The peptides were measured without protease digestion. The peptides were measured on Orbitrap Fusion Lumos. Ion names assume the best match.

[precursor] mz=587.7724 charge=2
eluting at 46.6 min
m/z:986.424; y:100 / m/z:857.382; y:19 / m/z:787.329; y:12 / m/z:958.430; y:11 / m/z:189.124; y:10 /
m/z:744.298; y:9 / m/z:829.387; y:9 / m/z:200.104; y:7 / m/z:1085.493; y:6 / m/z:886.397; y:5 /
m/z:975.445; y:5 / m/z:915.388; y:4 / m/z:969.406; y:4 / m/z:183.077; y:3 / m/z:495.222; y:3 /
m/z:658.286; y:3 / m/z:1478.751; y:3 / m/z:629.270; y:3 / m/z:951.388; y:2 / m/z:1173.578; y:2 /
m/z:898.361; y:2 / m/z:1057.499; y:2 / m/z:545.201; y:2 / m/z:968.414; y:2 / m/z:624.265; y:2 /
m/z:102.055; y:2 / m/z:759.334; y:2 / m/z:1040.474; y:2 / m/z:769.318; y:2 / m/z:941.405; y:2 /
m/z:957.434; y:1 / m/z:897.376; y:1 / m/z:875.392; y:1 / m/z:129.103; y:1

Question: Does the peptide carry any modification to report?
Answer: No, nothing to report.

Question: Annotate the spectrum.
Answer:
mz,ion
189.124,y2 +VA
975.445,y8
200.104,b2 +AQ
629.270,b5 +YEH
744.298,b6 +D
857.382,b7 +L
986.424,b8 +E
1085.493,b9 +V
957.434,y8-H2O
183.077,b2-NH3
968.414,b8-H2O
969.406,b8-NH3
829.387,a7
958.430,a8
1057.499,a9
495.222,int. EHDL
545.201,int. YEHD
102.055,E immonium

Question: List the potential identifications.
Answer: AQYEHDLEVA (0.99)